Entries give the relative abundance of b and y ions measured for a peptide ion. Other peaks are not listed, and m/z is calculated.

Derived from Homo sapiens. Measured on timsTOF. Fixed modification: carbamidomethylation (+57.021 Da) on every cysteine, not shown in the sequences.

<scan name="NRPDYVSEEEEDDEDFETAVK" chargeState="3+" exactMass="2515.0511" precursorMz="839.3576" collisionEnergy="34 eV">
<x>1426.59 1297.54 1219.52 1185.48 1168.50 1135.95 1123.46 1100.43 1090.48 1053.47 1049.90 961.44 938.45 911.85 886.36 854.33 832.39 809.40 789.81 778.32 745.36 713.80 694.38 674.79 649.28 646.29 610.26 584.75 547.31 545.74 527.24 483.23 418.27 323.65 317.22 271.15</x>
<I>508 40 306 216 180 324 252 342 126 207 189 243 310 999 472 594 486 463 203 243 360 347 301 599 329 468 472 373 194 405 495 239 153 405 292 387</I>
<assignment>"y12" "y11" "b10" "b20++" "y10" "b19++" "y19++" "b18++" "b9" "y9" "b17++" "b8" "y8" "b15++" "y15++" "b14++" "b7" "y7" "b13++" "y13++" "b6" "y12++" "y6" "b11++" "y11++" "b5" "b10++" "y10++" "y5" "b9++" "y9++" "b4" "y4" "b5++" "y3" "b2"</assignment>
</scan>

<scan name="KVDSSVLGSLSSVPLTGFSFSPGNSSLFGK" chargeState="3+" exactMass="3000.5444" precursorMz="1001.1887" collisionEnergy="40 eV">
<x>1431.69 1259.68 1227.60 1193.62 1160.62 1140.57 1108.57 1073.58 1048.55 1005.03 993.50 986.55 964.99 931.50 906.47 887.98 873.47 871.94 809.42 786.44 766.87 752.39 729.41 678.87 638.35 616.33 551.32 517.26 497.25 453.74 351.20</x>
<I>302 240 221 372 221 146 259 283 457 476 217 269 358 137 999 189 467 297 325 914 259 141 579 358 170 405 382 302 245 547 335</I>
<assignment>"y14" "b13" "y12" "y24++" "b12" "y11" "y22++" "b11" "b21++" "b20++" "y10" "b10" "y19++" "b19++" "y9" "b18++" "b9" "y17++" "y8" "b8" "y15++" "y7" "b7" "b14++" "y6" "b6" "y5" "b5" "y10++" "y9++" "y3"</assignment>
</scan>

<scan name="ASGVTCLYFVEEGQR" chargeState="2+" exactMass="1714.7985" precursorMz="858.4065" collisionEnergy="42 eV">
<x>1401.65 1300.60 1140.57 1027.48 864.42 852.39 717.35 689.33 618.28 576.24 489.24 416.21 360.20</x>
<I>128 278 333 566 999 250 666 289 533 283 266 289 250</I>
<assignment>"y11" "y10" "y9" "y8" "y7" "b8" "y6" "b7" "y5" "b6" "y4" "b5" "y3"</assignment>
</scan>

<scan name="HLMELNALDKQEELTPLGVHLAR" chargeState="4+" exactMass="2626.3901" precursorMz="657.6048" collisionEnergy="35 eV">
<x>1076.66 1066.56 1037.51 1002.55 963.57 922.48 883.44 862.53 853.47 832.92 809.40 776.38 765.47 738.36 711.86 652.39 647.33 624.32 595.37 583.31 511.23 496.30 482.29 431.77 405.20 383.24 359.24 326.70 251.15</x>
<I>213 270 185 175 327 473 369 942 189 412 672 890 620 715 294 601 256 402 303 223 133 488 308 999 431 625 653 365 597</I>
<assignment>"y10" "b19++" "b9" "y18++" "y9" "b8" "b15++" "y8" "y15++" "b14++" "b7" "b13++" "y7" "b6" "b12++" "y6" "b11++" "b5" "y5" "b10++" "b4" "y4" "y9++" "y8++" "b7++" "y7++" "y3" "y6++" "b2"</assignment>
</scan>

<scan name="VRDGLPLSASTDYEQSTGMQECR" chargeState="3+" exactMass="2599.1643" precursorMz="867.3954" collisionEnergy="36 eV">
<x>1504.73 1212.62 1069.00 968.39 910.94 909.52 881.36 860.41 838.48 780.31 751.45 723.29 688.35 613.25 592.25 548.73 541.31 464.19 455.26 335.15</x>
<I>215 108 149 249 379 438 212 999 238 200 163 193 163 360 227 735 293 709 316 241</I>
<assignment>"b14" "b12" "b20++" "y8" "b17++" "b9" "y7" "b16++" "b8" "y6" "b7" "y5" "b13++" "y10++" "y4" "y9++" "b5" "y3" "b9++" "y2"</assignment>
</scan>

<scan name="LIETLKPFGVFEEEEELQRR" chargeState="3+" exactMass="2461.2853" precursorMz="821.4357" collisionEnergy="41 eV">
<x>1118.57 1054.04 1003.52 959.49 946.98 882.93 830.45 795.50 760.87 701.41 698.44 570.35 480.25 457.27 356.22 227.18 175.12</x>
<I>380 295 281 103 199 999 217 128 199 153 256 245 267 178 68 217 32</I>
<assignment>"y18++" "y17++" "y16++" "y7" "y15++" "y14++" "y6" "b7" "y12++" "y5" "b6" "b5" "y7++" "b4" "b3" "b2" "y1"</assignment>
</scan>

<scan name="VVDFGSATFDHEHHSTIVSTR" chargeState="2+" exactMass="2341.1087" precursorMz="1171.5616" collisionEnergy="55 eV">
<x>1418.68 1166.59 1039.47 900.49 763.43 575.35 314.17</x>
<I>183 458 578 999 541 788 550</I>
<assignment>"y12" "y10" "b10" "y8" "y7" "y5" "b3"</assignment>
</scan>

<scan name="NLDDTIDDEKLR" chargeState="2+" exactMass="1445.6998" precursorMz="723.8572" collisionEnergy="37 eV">
<x>1332.66 1272.60 1219.58 1159.51 1104.55 989.53 902.37 888.48 775.39 672.32 660.37 559.24 545.34 458.19 416.30 343.16 288.20 228.13</x>
<I>306 213 480 120 515 444 253 999 541 493 391 271 329 280 848 320 258 235</I>
<assignment>"y11" "b11" "y10" "b10" "y9" "y8" "b8" "y7" "y6" "b6" "y5" "b5" "y4" "b4" "y3" "b3" "y2" "b2"</assignment>
</scan>

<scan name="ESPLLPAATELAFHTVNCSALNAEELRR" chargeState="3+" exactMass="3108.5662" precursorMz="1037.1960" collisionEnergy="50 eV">
<x>1285.64 958.97 540.30 427.22 314.13</x>
<I>496 999 556 463 522</I>
<assignment>"y23++" "y16++" "b5" "b4" "b3"</assignment>
</scan>

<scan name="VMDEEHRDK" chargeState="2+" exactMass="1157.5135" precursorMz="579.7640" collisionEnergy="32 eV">
<x>1059.45 928.41 813.38 741.29 684.34 555.30 262.14</x>
<I>400 450 687 487 724 999 787</I>
<assignment>"y8" "y7" "y6" "b6" "y5" "y4" "y2"</assignment>
</scan>

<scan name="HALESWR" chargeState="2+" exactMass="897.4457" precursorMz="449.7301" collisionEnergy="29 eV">
<x>761.39 690.36 577.27 538.26 451.23 448.23 361.20 209.10</x>
<I>999 850 514 308 165 320 470 93</I>
<assignment>"y6" "y5" "y4" "b5" "b4" "y3" "y2" "b2"</assignment>
</scan>